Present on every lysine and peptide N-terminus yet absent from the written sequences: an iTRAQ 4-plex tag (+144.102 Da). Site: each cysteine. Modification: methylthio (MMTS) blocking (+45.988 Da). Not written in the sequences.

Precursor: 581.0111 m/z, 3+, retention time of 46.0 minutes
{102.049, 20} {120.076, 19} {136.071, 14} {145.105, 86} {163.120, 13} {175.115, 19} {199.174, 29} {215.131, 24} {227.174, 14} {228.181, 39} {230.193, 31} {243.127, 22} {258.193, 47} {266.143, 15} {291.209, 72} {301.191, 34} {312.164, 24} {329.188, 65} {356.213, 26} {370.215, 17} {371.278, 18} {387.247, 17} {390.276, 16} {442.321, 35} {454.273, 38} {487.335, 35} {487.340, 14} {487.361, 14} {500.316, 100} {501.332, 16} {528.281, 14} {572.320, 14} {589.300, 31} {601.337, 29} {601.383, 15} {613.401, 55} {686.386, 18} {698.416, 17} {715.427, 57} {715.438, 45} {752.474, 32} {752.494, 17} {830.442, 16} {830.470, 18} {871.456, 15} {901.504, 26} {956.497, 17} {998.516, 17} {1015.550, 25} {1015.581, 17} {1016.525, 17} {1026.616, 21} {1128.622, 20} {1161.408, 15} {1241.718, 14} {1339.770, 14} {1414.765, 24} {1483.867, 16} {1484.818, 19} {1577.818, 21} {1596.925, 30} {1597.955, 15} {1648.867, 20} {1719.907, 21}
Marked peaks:
329.188: y3
601.383: y4
715.438: y5
830.470: y6
901.504: y7
1015.550: y8
1128.622: y9
1241.718: y10
258.193: b1
371.278: b2
500.316: b3
613.401: b4
1026.616: b8
312.164: y3-NH3
698.416: y5-NH3
998.516: y8-NH3
First choice: LIEILNADNKPGR, confident, 99%
Modified residues: only the fixed ones; Precursor mass error: -1.3 ppm; Backbone bonds with an ion: 10 of 12; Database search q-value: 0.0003; Precursor neutral mass: 1740.011 Da; Order not shown by the fragments: P11-R13

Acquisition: Biological source: Arabidopsis thaliana. Root membrane proteins were digested with trypsin, labelled with iTRAQ 4-plex and fractionated by SCX. LC-MS/MS ran on a Waters Q-TOF Premier (replicate 1) or an AB SCIEX TripleTOF 5600 (replicates 2 and 3). The sample: material: root; fraction: SCX fraction 48. Proteins were subjected to digestion with trypsin. The data come from TripleTOF 5600.